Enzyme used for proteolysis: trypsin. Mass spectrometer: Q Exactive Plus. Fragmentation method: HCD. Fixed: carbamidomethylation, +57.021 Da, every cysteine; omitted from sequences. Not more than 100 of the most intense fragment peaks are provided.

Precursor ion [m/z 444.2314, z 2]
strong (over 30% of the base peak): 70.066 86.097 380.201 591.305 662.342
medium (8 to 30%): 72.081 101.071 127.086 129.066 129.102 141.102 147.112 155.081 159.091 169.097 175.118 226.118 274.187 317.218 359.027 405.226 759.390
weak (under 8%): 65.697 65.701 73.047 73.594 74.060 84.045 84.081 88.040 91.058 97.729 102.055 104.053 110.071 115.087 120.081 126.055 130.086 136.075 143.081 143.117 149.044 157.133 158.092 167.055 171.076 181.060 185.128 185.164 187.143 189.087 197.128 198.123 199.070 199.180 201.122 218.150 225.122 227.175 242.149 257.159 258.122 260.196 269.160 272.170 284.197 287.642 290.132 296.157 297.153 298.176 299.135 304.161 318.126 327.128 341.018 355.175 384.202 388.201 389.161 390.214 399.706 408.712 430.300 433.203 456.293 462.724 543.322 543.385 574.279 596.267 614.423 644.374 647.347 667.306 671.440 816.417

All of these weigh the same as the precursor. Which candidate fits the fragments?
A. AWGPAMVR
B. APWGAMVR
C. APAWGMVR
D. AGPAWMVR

Selected: D, AGPAWMVR. Tally of matched b and y ions: 6 for A, 7 for B, 6 for C and 13 for D.

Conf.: 0.99
Annotation: 70.07 immonium P | 72.08 immonium V | 101.07 a2 | 104.05 immonium M | 127.09 internal GP-CO | 129.07 b2 | 141.10 internal PA-CO | 155.08 internal GP | 158.09 y1-NH3 | 159.09 immonium W | 169.10 internal PA | 175.12 y1 | 198.12 a3 | 226.12 b3 | 257.16 y2-NH3 | 258.12 internal AW | 269.16 a4 | 274.19 y2 | 287.64 y4-NH3++ | 290.13 internal WM-CO | 296.16 y4++ | 297.15 b4 | 318.13 internal WM | 355.18 internal PAW | 380.20 y6++ | 388.20 y3-NH3 | 389.16 internal AWM | 405.23 y3 | 408.71 y7++ | 574.28 y4-NH3 | 591.31 y4 | 596.27 b6-H2O | 662.34 y5 | 759.39 y6 | 816.42 y7